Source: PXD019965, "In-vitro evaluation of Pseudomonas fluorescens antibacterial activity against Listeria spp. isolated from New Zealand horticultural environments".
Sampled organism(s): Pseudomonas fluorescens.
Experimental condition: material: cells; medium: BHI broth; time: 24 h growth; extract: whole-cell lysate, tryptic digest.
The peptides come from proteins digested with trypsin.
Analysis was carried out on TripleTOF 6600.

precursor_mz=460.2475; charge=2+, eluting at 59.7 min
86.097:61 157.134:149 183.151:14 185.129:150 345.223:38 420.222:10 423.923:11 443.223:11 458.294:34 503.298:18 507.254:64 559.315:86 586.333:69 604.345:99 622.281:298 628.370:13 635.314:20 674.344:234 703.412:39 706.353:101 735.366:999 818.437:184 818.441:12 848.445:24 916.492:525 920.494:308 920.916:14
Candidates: {"ALLDSSWK": "firm, 99%"}
Mods: none | Formula: C42H66N10O13 | Calculated monoisotopic mass: 918.4811 Da | Intensity explained: 49% | Bond coverage: 5 of 7 | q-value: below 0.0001 | Residues whose order the peaks leave open: S6-K8
Peak annotations:
y3: 420.22
y4: 507.25
y5: 622.28
y6: 735.37
y7: 848.45
b2: 185.13
a2: 157.13
immonium L/I: 86.10